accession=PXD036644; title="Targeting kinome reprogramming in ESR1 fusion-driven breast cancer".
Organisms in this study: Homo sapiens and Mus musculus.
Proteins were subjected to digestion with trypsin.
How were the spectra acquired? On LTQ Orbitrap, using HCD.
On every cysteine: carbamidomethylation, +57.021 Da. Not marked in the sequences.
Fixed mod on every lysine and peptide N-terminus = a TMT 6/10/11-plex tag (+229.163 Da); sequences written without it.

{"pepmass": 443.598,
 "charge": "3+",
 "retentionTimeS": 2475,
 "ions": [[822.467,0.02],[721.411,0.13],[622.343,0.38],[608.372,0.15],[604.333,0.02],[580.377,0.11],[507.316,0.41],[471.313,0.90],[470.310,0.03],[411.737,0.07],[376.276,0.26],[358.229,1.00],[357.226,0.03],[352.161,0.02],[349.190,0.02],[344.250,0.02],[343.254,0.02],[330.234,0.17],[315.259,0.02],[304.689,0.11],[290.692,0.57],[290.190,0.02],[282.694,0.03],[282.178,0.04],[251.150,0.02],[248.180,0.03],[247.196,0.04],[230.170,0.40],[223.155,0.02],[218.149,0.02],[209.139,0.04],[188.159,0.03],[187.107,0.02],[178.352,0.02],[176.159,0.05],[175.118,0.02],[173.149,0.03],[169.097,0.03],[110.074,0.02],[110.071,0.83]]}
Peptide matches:
  QLHVDMK [high, 99%]
PTMs: only the fixed ones | Theoretical neutral mass: 1327.7688 Da | Backbone bonds with an ion: 6 of 6 | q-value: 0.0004 | Observed mass: 1327.772 Da | Order taken from the database: none
Peak assignments: {"110.071": "H immonium", "223.155": "LH-CO internal", "230.170": "intact tag", "251.150": "LH internal", "304.689": "b3++", "330.234": "a1", "352.161": "HVD internal", "358.229": "b1", "376.276": "y1", "411.737": "b5++", "471.313": "b2", "507.316": "y2", "580.377": "a3", "604.333": "y3-H2O", "608.372": "b3", "622.343": "y3", "721.411": "y4", "822.467": "b5"}